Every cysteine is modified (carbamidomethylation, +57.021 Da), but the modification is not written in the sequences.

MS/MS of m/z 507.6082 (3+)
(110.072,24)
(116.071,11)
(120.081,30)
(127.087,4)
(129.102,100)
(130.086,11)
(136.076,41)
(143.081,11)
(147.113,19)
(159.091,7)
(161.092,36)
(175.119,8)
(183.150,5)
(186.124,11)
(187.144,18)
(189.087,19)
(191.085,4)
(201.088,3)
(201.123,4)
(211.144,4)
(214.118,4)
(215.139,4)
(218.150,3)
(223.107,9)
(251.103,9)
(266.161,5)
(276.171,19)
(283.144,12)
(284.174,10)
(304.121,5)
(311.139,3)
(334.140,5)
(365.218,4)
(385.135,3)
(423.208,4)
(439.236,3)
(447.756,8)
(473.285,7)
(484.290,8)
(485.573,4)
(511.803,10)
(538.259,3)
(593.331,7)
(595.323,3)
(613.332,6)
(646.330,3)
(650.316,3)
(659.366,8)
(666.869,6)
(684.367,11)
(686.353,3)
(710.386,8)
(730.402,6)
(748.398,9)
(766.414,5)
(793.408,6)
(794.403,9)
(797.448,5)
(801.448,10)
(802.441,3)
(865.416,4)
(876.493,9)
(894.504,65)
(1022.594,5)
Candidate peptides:
1) TSYFKPLAESLHK: 0.99
Elemental formula: C71H109N17O20; Theoretical neutral mass: 1519.8035 Da; Precursor error: -0.5 ppm; Bond coverage: 10 of 12; Precursor neutral mass: 1519.803 Da; Stretches of unproven order: Y3-F4, S10-L11
Assigned peaks: 110.072: H immonium, 120.081: F immonium, 129.102: y1-H2O+, 130.086: y1-NH3+, 136.076: Y immonium, 147.113: y1+, 161.092: a2+, 183.150: int PL-CO, 189.087: b2+, 201.088: int AE, 201.123: int SL, 211.144: int PL, 223.107: int SY-CO, 251.103: int SY, 266.161: y2-H2O+, 276.171: int FK, 283.144: int YF-CO, 284.174: y2+, 311.139: int YF, 334.140: b3-H2O+, 439.236: int YFK, 447.756: y8++, 484.290: y4+, 511.803: y9++, 595.323: y5-H2O+, 613.332: y5+, 666.869: y11++, 684.367: y6+, 710.386: y12++, 797.448: y7+, 876.493: y8-H2O+, 894.504: y8+, 1022.594: y9+

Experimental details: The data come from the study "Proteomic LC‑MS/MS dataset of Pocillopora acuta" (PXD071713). Taxon: Pocillopora acuta. Sample conditions: material: whole larvae (pool of 10); time: stage 4 settler. Digestion of the proteins employed trypsin. The instrument was Q Exactive HF, and the fragmentation method was HCD.